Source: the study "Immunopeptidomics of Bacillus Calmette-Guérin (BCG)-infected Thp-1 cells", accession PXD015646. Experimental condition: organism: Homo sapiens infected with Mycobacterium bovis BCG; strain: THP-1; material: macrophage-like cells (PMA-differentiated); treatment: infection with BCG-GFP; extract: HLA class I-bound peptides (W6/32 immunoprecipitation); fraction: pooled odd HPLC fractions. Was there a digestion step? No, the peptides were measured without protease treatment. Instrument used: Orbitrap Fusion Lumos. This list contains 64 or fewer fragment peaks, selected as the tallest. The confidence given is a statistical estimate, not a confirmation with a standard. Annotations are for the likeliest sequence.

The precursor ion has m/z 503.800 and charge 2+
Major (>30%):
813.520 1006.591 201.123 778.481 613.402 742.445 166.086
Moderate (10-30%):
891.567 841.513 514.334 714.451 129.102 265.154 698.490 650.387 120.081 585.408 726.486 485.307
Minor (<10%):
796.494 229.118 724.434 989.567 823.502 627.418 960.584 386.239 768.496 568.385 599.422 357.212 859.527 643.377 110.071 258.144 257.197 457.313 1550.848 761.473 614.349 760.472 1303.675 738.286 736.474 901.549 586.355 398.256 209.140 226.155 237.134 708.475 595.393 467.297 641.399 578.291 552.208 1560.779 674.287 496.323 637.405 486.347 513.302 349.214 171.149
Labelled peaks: 166.09 is y_1 +F; 265.15 is y_2 +V; 650.39 is y_6; 778.48 is y_7 +K; 891.57 is y_8 +I; 229.12 is b_2 +DI; 357.21 is b_3 +K; 485.31 is b_4 +K; 586.36 is b_5 +T; 643.38 is b_6 +G; 742.45 is b_7 +V; 841.51 is b_8 +V; 760.47 is y_7-H2O; 467.30 is b_4-H2O; 724.43 is b_7-H2O; 823.50 is b_8-H2O; 201.12 is a_2; 457.31 is a_4; 714.45 is a_7; 813.52 is a_8; 1006.59 is precursor; 257.20 is int KK; 258.14 is int TGV; 386.24 is int KTGV; 120.08 is F immonium
Peptide matches:
  DIKKTGVVF	99%
Theoretical neutral mass: 1005.5859 Da
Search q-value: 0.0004
Source protein: Reticulon-4 (RTN4, Q9NQC3)
Protein positions: 1013-1021
Order not fixed by the main ion series: none